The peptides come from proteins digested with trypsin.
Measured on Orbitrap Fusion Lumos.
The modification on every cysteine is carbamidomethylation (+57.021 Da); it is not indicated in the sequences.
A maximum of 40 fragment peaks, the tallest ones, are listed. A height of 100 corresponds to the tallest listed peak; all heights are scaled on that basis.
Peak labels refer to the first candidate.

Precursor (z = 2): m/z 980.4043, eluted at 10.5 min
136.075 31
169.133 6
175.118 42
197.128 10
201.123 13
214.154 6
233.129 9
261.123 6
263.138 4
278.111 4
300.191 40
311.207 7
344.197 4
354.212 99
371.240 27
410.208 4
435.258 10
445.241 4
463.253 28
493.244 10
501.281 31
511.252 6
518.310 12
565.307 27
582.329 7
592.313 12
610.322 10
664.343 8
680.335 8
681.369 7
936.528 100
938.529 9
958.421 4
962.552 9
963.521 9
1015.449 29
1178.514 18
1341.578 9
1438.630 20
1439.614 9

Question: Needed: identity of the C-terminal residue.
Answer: Arginine, R.

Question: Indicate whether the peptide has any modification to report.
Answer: No, none.

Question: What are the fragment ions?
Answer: immonium Y (136.075) | y(1)+ (175.118) | b(3)+ (278.111) | y(5)+ (565.307) | y(6)+ (680.335) | y(8)+ (958.421) | y(9)+ (1015.449) | y(10)+ (1178.514) | y(11)+ (1341.578) | y(12)+ (1438.630)

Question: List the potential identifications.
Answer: GGYEDPYYGYDDGYAVR
Confidence in the match: 0.99

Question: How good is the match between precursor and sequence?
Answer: Against the calculated m/z of 980.4052, the error is -0.9 ppm.

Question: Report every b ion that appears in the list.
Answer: b3.

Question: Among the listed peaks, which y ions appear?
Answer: y1, y5, y6, y8, y9, y10, y11 and y12.

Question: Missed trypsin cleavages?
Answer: The peptide contains none.